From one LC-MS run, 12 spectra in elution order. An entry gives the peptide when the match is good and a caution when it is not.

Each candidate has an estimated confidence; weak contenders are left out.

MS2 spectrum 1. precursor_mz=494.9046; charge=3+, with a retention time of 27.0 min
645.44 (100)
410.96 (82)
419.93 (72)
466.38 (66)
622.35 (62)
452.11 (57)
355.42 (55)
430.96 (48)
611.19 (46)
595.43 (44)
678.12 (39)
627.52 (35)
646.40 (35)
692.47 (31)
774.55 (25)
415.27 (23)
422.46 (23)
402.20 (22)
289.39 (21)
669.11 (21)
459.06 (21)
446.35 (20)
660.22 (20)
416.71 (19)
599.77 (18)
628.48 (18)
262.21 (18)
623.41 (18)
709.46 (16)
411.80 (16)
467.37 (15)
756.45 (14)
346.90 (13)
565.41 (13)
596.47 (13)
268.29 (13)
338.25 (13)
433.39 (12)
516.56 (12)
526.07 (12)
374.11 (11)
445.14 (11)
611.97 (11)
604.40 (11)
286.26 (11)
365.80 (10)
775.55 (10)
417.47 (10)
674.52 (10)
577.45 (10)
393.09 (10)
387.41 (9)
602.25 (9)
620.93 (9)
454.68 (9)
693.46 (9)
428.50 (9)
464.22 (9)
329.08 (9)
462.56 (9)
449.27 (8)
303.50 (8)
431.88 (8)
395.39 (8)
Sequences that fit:
1) ERFPDENEYRK	secure
Peaks accounted for: b2-18 = 268.29, b2 = 286.26, y2 = 303.50, y5(2+) = 355.42, b3-18 = 415.27, y6(2+) = 419.93, b3 = 433.39, b7(2+) = 445.14, y10(3+) = 452.11, y3 = 466.38, y3 isotope = 467.37, y8(2+) = 526.07, y4 = 595.43, y4 isotope = 596.47, b5 = 645.44, b5 isotope = 646.40, y5 = 709.46, b6 = 774.55, b6 isotope = 775.55

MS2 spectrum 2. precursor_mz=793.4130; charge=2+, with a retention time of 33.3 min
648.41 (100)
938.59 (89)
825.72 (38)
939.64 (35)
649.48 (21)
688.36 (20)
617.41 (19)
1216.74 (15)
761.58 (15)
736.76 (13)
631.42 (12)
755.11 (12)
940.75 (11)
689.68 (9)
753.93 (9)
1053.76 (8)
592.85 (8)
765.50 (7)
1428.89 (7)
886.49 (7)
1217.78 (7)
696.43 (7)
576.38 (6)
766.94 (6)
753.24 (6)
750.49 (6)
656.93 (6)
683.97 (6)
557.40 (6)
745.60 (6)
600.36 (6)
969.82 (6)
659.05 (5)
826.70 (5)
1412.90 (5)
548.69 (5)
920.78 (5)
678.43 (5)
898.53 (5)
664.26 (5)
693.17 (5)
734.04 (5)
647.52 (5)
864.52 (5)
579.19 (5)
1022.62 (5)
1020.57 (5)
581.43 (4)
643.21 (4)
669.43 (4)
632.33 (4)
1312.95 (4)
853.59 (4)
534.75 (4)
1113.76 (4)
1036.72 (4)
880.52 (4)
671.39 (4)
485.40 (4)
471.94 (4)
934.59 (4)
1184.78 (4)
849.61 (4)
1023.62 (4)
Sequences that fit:
1) NVRYDLHASGAQVR	secure
Peaks accounted for: y6 = 617.41, b5-17 = 631.42, b5-17 isotope = 632.33, b5 = 648.41, b5 isotope = 649.48, y7-17 = 671.39, y7 = 688.36, y13(2+) = 736.76, b6 = 761.58, y8 = 825.72, y8 isotope = 826.70, b7-18 = 880.52, b7 = 898.53, y9 = 938.59, y9 isotope = 939.64, y10-17 = 1036.72, y10 = 1053.76, b10 = 1113.76, b11 = 1184.78, y11 = 1216.74, y11 isotope = 1217.78

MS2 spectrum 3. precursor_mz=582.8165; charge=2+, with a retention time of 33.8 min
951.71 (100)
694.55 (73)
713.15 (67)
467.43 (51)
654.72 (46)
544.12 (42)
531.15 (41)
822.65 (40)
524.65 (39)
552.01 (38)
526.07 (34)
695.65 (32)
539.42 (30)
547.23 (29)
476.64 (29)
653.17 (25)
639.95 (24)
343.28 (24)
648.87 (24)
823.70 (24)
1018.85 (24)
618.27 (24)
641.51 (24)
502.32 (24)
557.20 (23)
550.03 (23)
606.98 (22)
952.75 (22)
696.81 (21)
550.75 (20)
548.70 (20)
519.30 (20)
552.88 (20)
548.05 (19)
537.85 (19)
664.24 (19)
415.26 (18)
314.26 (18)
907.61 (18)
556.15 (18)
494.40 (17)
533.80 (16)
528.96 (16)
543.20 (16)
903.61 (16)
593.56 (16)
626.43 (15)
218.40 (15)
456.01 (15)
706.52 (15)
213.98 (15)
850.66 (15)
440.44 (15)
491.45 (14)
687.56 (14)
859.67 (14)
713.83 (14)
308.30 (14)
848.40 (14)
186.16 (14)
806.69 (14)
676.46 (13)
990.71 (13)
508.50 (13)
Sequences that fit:
1) NVEKTFEVAK	secure
Peaks accounted for: y2 = 218.40, b3 = 343.28, y8(2+) = 476.64, y9(2+) = 526.07, y5 = 593.56, y6 = 694.55, y6 isotope = 695.65, y7 = 822.65, y7 isotope = 823.70, y8 = 951.71, y8 isotope = 952.75, a9 = 990.71

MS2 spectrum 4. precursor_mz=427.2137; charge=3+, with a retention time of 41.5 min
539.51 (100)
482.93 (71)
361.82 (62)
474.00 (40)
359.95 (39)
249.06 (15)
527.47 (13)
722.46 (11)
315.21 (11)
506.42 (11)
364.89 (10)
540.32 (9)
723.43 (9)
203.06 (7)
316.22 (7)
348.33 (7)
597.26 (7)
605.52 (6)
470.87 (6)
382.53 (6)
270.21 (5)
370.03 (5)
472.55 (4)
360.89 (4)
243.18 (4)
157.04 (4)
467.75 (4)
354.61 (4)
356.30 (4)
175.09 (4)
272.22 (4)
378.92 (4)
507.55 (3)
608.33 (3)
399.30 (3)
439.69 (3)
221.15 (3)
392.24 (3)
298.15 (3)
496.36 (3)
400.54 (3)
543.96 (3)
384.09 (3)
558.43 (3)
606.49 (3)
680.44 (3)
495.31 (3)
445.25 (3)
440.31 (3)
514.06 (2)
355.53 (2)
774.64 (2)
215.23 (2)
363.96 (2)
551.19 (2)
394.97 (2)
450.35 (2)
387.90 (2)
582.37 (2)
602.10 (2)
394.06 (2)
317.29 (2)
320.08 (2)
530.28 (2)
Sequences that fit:
1) SDIEIPESHPR	secure
Peaks accounted for: b2 = 203.06, y4(2+) = 249.06, y2 = 272.22, y9(3+) = 359.95, y6(2+) = 361.82, b4 = 445.25, y8-18(2+) = 474.00, y8(2+) = 482.93, y4 = 496.36, y9(2+) = 539.51, b5 = 558.43, y6 = 722.46

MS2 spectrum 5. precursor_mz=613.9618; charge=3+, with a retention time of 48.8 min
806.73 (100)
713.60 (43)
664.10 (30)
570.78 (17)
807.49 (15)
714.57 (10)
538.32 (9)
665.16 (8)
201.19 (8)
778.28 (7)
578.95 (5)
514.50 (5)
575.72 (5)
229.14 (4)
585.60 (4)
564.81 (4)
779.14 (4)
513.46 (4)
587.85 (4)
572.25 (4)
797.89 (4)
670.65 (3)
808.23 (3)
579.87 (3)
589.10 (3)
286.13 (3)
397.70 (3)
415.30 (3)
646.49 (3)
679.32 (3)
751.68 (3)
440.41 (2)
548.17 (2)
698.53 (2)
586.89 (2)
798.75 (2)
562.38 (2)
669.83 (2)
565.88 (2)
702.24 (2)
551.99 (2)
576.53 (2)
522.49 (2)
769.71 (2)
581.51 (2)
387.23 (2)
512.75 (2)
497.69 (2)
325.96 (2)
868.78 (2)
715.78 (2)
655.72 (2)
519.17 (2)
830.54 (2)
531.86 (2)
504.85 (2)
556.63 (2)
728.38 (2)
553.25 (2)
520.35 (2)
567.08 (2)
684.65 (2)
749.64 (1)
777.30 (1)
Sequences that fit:
1) DLGEVDPASSRHNWTR	probable
Peaks accounted for: b4 = 415.30, b5 = 514.50, y14(3+) = 538.32, y11(2+) = 664.10, y5 or y12(2+) = 713.60, y13(2+) = 778.28, y14(2+) = 806.73

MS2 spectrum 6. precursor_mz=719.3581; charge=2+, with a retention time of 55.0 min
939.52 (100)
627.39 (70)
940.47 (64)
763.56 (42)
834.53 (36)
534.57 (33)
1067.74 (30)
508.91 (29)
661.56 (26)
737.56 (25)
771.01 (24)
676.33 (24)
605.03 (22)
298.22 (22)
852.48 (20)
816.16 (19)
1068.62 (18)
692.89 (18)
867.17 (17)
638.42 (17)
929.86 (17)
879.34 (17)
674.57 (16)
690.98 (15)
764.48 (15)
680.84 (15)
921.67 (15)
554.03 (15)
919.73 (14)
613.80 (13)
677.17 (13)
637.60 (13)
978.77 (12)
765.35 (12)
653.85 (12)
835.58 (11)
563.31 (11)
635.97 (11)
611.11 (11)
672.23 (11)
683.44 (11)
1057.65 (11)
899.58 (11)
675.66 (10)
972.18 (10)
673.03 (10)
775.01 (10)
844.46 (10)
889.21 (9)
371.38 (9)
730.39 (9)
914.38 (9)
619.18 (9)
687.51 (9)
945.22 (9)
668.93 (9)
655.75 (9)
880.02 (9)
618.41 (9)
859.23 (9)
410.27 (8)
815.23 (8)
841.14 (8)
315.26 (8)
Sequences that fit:
1) ALWKSDVNDYAR	secure
Peaks accounted for: b3 = 371.38, y9(2+) = 534.57, y10(2+) = 627.39, y5 = 638.42, b6-18 = 683.44, y6 = 737.56, y7 = 852.48, y8 = 939.52, y8 isotope = 940.47, y9 = 1067.74, y9 isotope = 1068.62

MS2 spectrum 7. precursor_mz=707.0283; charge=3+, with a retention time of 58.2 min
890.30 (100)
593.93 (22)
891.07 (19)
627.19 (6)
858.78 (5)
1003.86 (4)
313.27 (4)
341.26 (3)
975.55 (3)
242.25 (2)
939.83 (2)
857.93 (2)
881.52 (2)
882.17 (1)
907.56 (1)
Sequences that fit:
1) LGAVPAM(ox)TTASEAAGKQGVESK	uncertain
Peaks accounted for: b3 = 242.25, a4 = 313.27, b4 = 341.26, y18(3+) = 593.93, y18(2+) = 890.30, y19(2+) = 939.83, y21(2+) = 1003.86

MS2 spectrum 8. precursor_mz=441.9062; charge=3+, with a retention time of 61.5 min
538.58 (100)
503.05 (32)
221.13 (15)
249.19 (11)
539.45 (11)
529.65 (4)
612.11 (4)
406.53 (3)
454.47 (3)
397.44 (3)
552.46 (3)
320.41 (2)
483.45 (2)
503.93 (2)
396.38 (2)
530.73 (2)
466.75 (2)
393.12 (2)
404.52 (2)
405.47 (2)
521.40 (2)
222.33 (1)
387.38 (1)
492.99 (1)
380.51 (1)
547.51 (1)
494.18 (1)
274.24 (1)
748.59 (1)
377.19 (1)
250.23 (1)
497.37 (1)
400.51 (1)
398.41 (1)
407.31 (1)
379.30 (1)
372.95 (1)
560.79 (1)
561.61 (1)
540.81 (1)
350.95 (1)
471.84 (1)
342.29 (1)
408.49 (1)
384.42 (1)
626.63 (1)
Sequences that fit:
1) TFAPKNLETFR	secure
Peaks accounted for: a2 = 221.13, b2 = 249.19, b3 = 320.41, y7(2+) = 454.47, y8(2+) = 503.05, y9-18(2+) = 529.65, y9(2+) = 538.58, y4 = 552.46, y10(2+) = 612.11

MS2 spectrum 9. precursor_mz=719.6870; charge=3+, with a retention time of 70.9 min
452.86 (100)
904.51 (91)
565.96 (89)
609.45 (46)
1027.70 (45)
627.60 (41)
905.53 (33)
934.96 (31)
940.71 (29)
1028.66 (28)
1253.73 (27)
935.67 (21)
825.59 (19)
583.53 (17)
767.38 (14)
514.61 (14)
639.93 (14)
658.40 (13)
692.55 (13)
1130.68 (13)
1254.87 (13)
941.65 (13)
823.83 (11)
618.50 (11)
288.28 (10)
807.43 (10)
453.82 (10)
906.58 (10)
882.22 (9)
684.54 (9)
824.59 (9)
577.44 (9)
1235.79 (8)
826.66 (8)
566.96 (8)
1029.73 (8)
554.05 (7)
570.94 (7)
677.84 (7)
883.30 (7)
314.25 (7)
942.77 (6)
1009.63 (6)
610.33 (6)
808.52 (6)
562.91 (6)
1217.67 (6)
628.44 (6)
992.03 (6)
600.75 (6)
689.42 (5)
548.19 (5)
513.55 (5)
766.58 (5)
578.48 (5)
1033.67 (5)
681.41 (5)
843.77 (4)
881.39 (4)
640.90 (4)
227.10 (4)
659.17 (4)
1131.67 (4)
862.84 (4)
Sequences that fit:
1) LREALEIDSPEPDDGM(ox)VVR	secure
Peaks accounted for: y8(2+) = 452.86, b9(2+) = 514.61, b10-18(2+) = 554.05, b10(2+) = 562.91, y10(2+) = 565.96, y5 = 577.44, b5 = 583.53, y11(2+) = 609.45, b11-18(2+) = 618.50, b11(2+) = 627.60, a6 = 684.54, y6 = 692.55, y7 = 807.43, b7 = 825.59, b7 isotope = 826.66, y8 = 904.51, y8 isotope = 905.53, y17-18(2+) = 935.67, b8 = 940.71, b8 isotope = 941.65, b18(2+) = 992.03, b9-18 = 1009.63, b9 = 1027.70, b9 isotope = 1028.66, y9 = 1033.67, y10 = 1130.68, y10 isotope = 1131.67, y11 = 1217.67, b11-18 = 1235.79, b11 = 1253.73, b11 isotope = 1254.87

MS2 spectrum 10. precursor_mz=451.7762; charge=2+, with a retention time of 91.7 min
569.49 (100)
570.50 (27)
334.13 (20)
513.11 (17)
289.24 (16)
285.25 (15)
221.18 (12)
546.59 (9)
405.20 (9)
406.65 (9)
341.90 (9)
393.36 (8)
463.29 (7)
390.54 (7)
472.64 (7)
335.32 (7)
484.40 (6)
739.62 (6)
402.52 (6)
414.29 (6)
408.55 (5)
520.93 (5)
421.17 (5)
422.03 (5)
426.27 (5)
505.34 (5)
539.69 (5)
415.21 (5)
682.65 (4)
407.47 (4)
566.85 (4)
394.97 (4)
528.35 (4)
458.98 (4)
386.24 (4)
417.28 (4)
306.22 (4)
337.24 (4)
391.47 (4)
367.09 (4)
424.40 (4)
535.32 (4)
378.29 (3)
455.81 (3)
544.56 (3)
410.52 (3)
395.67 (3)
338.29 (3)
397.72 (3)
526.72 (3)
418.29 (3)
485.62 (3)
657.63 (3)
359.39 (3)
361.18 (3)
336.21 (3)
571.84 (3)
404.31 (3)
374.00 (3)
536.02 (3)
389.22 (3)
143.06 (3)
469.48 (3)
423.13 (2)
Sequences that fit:
1) YGLPLLAR	secure
Peaks accounted for: b2 = 221.18, y5(2+) = 285.25, a3 = 306.22, b3 = 334.13, y6(2+) = 341.90, y3 = 359.39, y5 = 569.49, y5 isotope = 570.50, y6 = 682.65, y7 = 739.62

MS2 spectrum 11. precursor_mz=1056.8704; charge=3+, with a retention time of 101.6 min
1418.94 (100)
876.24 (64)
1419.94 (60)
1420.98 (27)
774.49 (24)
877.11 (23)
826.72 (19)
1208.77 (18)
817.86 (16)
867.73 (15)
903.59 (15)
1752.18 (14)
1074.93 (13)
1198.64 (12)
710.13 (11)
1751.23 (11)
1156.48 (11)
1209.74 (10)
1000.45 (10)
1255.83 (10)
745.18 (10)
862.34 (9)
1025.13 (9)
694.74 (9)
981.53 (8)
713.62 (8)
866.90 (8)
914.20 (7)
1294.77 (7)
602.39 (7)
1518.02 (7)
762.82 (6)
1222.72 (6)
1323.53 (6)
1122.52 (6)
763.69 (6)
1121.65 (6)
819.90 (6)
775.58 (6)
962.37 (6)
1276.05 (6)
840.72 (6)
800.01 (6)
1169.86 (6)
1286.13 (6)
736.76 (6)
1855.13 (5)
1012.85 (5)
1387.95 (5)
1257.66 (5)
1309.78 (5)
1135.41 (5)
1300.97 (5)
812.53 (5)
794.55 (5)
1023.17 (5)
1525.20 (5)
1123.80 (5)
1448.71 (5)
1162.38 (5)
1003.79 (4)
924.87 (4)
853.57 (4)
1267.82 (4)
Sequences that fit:
1) LLKQVRFNSDDATYVPISAFEGDNIAER	probable
Peaks accounted for: y5 = 602.39, b12(2+) = 694.74, y13(2+) = 710.13, b13(2+) = 745.18, y7 = 774.49, y7 isotope = 775.58, b14-18(2+) = 817.86, b14(2+) = 826.72, b7-18 or b15-17(2+) = 867.73, b15(2+) = 876.24, y8 = 903.59, b16(2+) = 924.87, b17(2+) = 981.53, y10 = 1121.65, y11 = 1208.77, y11 isotope = 1209.74, b12 = 1387.95, y13 = 1418.94, y13 isotope = 1419.94, y14 = 1518.02, b15 = 1751.23, b15 isotope = 1752.18

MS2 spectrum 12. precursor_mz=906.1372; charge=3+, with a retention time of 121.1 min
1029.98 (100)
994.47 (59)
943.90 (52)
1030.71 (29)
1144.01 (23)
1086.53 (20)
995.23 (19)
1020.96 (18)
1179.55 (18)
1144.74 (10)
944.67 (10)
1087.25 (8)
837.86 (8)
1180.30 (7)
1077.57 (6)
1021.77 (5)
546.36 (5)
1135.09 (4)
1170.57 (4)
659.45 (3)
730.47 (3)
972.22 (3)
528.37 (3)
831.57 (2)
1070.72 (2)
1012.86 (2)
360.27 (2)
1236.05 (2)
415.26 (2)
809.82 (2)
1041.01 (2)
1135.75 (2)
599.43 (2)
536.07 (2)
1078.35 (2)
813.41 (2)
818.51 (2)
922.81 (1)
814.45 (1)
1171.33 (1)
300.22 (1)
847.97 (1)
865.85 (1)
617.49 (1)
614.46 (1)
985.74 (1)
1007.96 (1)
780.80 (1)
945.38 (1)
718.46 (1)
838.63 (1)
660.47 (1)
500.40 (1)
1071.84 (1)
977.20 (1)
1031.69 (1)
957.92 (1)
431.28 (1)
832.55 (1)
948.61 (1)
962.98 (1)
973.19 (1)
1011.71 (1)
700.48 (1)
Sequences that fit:
1) MDIADIATPDFIEVDVNERLGKVR	probable
Peaks accounted for: b3 = 360.27, b5-18 = 528.37, b5 = 546.36, b6 = 659.45, b6 isotope = 660.47, b7 = 730.47, b8 = 831.57, b8 isotope = 832.55, y14(2+) = 837.86, y16(2+) = 943.90, y17(2+) = 994.47, y18-18(2+) or y18-17(2+) = 1020.96, y18(2+) = 1029.98, y9 = 1070.72, y9 isotope = 1071.84, y19(2+) = 1086.53, y20(2+) = 1144.01, y21(2+) = 1179.55, y22(2+) = 1236.05

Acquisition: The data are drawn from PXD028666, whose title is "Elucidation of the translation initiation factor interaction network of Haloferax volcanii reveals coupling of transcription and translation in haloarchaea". Sample from Haloferax volcanii. The digest was prepared with trypsin. Instrument: LTQ Orbitrap Velos, CID. Fragment m/z values are accurate only to about 0.5.